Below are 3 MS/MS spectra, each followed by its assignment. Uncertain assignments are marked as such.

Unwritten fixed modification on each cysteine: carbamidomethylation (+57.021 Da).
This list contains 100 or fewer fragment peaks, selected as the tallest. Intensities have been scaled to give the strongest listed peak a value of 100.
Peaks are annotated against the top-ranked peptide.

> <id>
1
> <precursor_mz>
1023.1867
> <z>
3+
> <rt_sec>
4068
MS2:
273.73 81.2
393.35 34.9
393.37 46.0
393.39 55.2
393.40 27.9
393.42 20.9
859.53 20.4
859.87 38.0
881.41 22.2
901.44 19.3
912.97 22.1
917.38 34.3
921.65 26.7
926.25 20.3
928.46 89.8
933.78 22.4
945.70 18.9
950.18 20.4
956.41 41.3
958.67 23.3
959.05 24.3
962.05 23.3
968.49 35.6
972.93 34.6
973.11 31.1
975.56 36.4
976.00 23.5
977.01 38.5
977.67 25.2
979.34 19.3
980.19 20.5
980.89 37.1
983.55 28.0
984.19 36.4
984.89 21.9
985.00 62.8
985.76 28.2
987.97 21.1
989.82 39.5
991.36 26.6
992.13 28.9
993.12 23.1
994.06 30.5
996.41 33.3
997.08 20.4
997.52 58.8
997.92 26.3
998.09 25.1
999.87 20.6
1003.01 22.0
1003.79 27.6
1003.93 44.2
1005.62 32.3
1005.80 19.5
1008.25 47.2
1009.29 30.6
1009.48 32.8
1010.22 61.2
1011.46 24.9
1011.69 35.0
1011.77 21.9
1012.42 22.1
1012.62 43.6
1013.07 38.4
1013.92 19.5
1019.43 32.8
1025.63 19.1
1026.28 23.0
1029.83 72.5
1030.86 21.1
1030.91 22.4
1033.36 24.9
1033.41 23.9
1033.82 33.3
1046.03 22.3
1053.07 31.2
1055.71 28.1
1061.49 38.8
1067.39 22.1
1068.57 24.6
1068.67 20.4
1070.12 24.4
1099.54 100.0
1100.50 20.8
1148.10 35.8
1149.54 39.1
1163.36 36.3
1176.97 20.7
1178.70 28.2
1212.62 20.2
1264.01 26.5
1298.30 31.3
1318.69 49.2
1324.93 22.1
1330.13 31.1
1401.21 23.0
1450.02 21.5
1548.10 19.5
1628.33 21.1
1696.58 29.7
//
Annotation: 1099.54 [y9+], 1212.62 [y10+ +L], 912.97 [y16++], 977.01 [y18++ +GA], 1148.10 [y22++], 1318.69 [y25++ +PMI], 1401.21 [b27++], 968.49 [y18-NH3++]
Peptide matches:
1) TNDTPMIGTLAGANSLLNALPEEVIQHTF, probability 60%
Measured neutral mass: 3066.538 Da

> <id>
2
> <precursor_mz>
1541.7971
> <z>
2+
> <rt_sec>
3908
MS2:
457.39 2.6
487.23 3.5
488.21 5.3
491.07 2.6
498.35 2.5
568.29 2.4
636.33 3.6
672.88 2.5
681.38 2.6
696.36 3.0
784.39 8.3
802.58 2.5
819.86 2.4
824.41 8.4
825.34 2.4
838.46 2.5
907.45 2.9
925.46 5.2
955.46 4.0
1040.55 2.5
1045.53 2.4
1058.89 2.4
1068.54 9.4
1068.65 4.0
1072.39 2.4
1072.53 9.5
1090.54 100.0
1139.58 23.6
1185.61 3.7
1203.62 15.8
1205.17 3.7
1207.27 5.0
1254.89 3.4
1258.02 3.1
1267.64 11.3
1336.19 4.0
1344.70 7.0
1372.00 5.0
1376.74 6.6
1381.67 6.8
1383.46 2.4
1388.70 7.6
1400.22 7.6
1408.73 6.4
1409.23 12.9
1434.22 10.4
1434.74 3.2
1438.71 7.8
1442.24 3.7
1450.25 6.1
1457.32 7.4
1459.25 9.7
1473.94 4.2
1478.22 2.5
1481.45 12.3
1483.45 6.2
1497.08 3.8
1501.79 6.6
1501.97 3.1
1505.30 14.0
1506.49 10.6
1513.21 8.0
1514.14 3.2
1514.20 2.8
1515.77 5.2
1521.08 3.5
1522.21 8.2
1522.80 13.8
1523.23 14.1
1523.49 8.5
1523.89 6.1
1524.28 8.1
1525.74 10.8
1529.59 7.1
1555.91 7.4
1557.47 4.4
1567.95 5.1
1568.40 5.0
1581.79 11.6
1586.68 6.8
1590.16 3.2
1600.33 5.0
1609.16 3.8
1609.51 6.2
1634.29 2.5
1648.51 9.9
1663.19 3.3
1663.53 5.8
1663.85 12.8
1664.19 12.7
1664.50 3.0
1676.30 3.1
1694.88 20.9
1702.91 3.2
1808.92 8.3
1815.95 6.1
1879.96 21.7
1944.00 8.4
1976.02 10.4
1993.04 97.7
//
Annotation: 636.33 [y5+], 1090.54 [y9+], 1203.62 [y10+ +L], 1388.70 [y12+ +NA], 1501.79 [y13+ +L], 1815.95 [y16+ +NSL], 1944.00 [y18+ +GA], 1376.74 [y26++], 487.23 [b4+], 784.39 [b7+ +PSI], 955.46 [b9+ +GN], 1068.54 [b10+ +L], 1139.58 [b11+ +A], 1267.64 [b13+ +GA], 1381.67 [b14+ +N], 1581.79 [b16+ +SL], 1694.88 [b17+ +L], 1808.92 [b18+ +N], 1879.96 [b19+ +A], 1993.04 [b20+ +L], 1344.70 [b26++], 1408.73 [b27++ +Q], 1459.25 [b28++ +T], 1072.53 [y9-H2O+], 1185.61 [y10-H2O+], 1976.02 [b20-NH3+], 1336.19 [b26-NH3++], 1400.22 [b27-NH3++], 1450.25 [b28-H2O++], 1040.55 [a10+], 568.29 [internal PEEVI], 696.36 [internal PEEVIQ], 1409.23 [b27++ isotope]
Peptide matches:
1) TNDRPSIGNLAGANSLLNALPEEVIQQTF, probability 99%
Explained intensity: 56%
Measured neutral mass: 3081.580 Da

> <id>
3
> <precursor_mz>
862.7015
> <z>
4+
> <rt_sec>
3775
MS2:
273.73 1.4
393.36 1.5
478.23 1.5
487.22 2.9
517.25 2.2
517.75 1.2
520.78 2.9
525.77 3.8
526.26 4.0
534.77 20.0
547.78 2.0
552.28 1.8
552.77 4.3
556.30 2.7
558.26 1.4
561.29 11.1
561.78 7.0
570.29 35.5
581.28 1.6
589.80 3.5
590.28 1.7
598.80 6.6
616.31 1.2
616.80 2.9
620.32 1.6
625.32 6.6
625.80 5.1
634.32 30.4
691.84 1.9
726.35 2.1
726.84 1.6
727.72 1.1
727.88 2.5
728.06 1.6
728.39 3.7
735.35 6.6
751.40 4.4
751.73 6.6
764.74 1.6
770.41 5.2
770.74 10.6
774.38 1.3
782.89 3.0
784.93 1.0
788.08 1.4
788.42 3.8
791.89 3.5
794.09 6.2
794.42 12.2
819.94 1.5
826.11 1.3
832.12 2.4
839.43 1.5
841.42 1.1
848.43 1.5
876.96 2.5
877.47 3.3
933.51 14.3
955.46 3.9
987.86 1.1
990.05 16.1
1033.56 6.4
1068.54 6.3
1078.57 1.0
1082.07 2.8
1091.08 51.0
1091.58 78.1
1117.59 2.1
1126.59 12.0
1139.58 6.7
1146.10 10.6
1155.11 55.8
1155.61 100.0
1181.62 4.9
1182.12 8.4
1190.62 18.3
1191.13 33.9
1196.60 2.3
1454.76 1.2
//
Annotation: 1454.76 [y12+], 727.88 [y12++], 819.94 [y14++ +AL], 876.96 [y15++ +N], 933.51 [y16++ +L], 990.05 [y17++ +L], 1033.56 [y18++ +S], 1091.08 [y19++ +N[Deamidated]], 727.72 [y19+++], 1126.59 [y20++ +A], 751.40 [y20+++], 1155.11 [y21++ +G], 770.41 [y21+++], 1190.62 [y22++ +A], 794.09 [y22+++], 987.86 [y28+++], 487.22 [b4+], 841.42 [b8+], 955.46 [b9+ +N], 478.23 [b9++], 1068.54 [b10+ +L], 534.77 [b10++], 1139.58 [b11+ +A], 570.29 [b11++], 1196.60 [b12+ +G], 598.80 [b12++], 634.32 [b13++ +A], 691.84 [b14++ +N[Deamidated]], 735.35 [b15++ +S], 791.89 [b16++ +L], 848.43 [b17++ +L], 1082.07 [y19-H2O++], 1117.59 [y20-H2O++], 1146.10 [y21-H2O++], 1181.62 [y22-H2O++], 1182.12 [y22-NH3++], 525.77 [b10-H2O++], 526.26 [b10-NH3++], 561.29 [b11-H2O++], 561.78 [b11-NH3++], 589.80 [b12-H2O++], 590.28 [b12-NH3++], 625.32 [b13-H2O++], 625.80 [b13-NH3++], 726.35 [b15-H2O++], 726.84 [b15-NH3++], 782.89 [b16-H2O++], 839.43 [b17-H2O++], 728.06 [y19+++ isotope], 728.39 [y19+++ 2nd isotope], 751.73 [y20+++ isotope], 770.74 [y21+++ isotope], 794.42 [y22+++ isotope], 877.47 [y15++ isotope], 1091.58 [y19++ isotope], 1155.61 [y21++ isotope], 1191.13 [y22++ isotope]
Peptide matches:
1) TNDRPSIGNLAGAN[Deamidated]SLLNALPEEVIQHTFNLK, probability 90%
Explained intensity: 94%
Measured neutral mass: 3446.777 Da

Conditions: Digestion enzyme: trypsin. How were the spectra acquired? On LTQ Orbitrap, using CID.